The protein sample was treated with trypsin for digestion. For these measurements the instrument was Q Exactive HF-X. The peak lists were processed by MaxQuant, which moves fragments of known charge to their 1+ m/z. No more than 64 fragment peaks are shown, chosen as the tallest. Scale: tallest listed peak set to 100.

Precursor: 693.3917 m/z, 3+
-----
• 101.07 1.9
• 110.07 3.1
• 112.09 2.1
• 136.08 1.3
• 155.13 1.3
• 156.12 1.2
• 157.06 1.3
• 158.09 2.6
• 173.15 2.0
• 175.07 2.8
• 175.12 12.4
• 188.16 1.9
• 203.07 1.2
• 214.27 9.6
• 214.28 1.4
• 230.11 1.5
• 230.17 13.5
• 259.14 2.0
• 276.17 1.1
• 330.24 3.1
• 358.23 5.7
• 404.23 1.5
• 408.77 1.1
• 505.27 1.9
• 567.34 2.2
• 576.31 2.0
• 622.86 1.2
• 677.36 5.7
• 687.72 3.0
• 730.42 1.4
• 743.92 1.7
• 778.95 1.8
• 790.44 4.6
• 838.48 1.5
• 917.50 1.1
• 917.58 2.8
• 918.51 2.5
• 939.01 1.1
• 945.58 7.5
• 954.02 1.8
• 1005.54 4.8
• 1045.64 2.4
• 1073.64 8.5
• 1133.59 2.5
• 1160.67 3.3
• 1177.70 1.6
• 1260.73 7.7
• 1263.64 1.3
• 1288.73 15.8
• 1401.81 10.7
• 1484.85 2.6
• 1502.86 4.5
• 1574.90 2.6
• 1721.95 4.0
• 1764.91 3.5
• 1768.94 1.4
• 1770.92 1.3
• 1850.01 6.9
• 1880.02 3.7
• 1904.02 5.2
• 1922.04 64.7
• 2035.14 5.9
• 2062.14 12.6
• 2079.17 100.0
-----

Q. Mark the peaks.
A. b7 (1288.73) | whole tag (230.17) | y1 (175.12) | b8 (1401.81) | b5 (1073.64) | a7 (1260.73) | b4 (945.58) | b1 (358.23) | y6 (677.36) | y9 (1005.54) | y7 (790.44) | b9 (1502.86) | b6 (1160.67) | a1 (330.24) | parent-NH3 3+ (687.72) | a4 (917.58) | b9-H2O (1484.85) | y1-NH3 (158.09) | y10 (1133.59) | y8 (918.51) | a5 (1045.64) | immonium R-NH3 (112.09) | y5 (576.31) | y2-NH3 (259.14) | immonium Q (101.07) | y4 (505.27) | y3 (404.23) | y2 (276.17) | b3 2+ (408.77)

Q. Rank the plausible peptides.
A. [TMT6plex]-QTK[TMT6plex]EQSQLTATQTR, very high

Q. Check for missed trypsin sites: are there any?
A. The chain stayed uncut after K3, which makes 1.